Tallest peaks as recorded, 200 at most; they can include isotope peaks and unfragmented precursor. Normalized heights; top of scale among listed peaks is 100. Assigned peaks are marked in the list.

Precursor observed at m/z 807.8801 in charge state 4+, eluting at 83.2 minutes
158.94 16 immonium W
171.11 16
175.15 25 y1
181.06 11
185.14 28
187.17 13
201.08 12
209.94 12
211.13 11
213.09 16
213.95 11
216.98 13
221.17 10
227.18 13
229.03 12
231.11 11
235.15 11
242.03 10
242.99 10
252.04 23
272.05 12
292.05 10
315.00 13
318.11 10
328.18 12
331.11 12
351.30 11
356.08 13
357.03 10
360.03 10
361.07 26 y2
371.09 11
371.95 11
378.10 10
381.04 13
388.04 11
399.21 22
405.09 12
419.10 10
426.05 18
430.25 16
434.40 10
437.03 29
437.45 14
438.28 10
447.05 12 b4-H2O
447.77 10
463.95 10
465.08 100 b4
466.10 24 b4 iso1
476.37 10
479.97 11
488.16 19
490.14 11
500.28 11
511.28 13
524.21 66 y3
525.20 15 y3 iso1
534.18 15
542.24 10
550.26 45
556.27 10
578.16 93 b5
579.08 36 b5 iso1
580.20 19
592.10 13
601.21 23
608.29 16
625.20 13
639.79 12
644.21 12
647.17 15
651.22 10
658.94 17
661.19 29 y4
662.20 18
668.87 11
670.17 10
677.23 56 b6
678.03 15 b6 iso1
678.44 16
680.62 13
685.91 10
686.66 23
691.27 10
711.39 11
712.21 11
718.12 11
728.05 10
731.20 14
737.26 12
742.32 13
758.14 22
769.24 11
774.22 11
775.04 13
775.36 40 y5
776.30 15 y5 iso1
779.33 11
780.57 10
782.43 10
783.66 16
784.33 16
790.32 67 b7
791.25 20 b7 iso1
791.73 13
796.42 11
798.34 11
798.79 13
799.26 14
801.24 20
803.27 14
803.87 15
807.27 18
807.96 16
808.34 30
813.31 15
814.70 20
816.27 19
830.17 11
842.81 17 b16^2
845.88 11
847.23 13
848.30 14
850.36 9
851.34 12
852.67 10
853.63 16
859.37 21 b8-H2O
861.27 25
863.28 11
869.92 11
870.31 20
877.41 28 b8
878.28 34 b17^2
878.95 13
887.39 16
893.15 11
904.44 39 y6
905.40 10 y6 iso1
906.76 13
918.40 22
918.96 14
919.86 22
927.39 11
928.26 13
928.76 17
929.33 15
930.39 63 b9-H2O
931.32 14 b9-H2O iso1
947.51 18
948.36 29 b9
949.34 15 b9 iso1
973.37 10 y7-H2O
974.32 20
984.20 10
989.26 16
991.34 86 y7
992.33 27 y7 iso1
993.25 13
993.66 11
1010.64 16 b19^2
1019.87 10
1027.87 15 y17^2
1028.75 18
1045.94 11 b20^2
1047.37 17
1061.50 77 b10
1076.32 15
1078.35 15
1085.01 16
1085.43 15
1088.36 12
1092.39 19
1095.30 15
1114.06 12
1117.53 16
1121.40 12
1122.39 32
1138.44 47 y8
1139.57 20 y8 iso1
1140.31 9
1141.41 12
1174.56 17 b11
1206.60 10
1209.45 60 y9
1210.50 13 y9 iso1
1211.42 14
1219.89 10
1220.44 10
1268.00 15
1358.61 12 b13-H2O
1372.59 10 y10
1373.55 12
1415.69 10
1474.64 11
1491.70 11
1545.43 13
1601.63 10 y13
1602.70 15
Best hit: C(pyrocam)SPHLVLSALLSDNHGATYAFSENHYWR - 0.85
Precursor mass error: +0.9 ppm

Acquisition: Digestion enzyme: trypsin. Fragmentation was carried out by HCD. Fragment tolerance: 0.5 m/z.